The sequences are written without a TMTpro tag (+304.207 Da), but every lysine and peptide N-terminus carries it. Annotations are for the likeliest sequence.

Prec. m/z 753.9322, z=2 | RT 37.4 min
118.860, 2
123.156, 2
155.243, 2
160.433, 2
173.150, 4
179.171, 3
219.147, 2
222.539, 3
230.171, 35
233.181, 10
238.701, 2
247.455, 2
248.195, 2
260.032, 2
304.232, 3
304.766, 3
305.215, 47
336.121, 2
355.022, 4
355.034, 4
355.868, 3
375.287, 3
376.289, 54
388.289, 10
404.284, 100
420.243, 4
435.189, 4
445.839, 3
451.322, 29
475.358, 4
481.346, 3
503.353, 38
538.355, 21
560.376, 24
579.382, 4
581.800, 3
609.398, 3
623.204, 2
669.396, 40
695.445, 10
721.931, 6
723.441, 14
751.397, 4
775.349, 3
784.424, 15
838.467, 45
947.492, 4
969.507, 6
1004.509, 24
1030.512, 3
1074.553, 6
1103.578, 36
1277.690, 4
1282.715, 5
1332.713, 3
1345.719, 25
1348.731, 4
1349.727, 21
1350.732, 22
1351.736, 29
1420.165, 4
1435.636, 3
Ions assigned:
mz,ion
305.215,cleaved tag
336.121,int. GYD
376.289,a1
404.284,b1
435.189,int. VGYD
451.322,y1
475.358,a2
503.353,b2
538.355,y2
560.376,b3
669.396,y3
695.445,a4
723.441,b4
784.424,y4
838.467,b5
947.492,y5
969.507,b6
1004.509,y6
1103.578,y7
Leading candidate: VVGYDMSK, 0.99
Monoisotopic mass: 1505.8409 Da | Precursor error: +5.9 ppm | Explained intensity: 66% | Bonds covered: 7 of 7 | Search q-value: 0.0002 | Protein match: Sterol carrier protein 2 (Scp2, P32020) | Location: 275-282 | Precursor neutral mass: 1505.850 Da

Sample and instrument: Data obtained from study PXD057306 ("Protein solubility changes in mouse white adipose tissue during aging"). The sample material stems from Mus musculus. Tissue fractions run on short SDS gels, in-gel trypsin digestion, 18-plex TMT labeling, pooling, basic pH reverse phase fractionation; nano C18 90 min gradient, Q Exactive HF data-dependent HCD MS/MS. Sample details: run type: fraction series; material: white adipose tissue; fraction: basic pH reverse phase fraction 34. Proteolysis was carried out with trypsin. The instrument was Q Exactive HF, and the fragmentation method was HCD.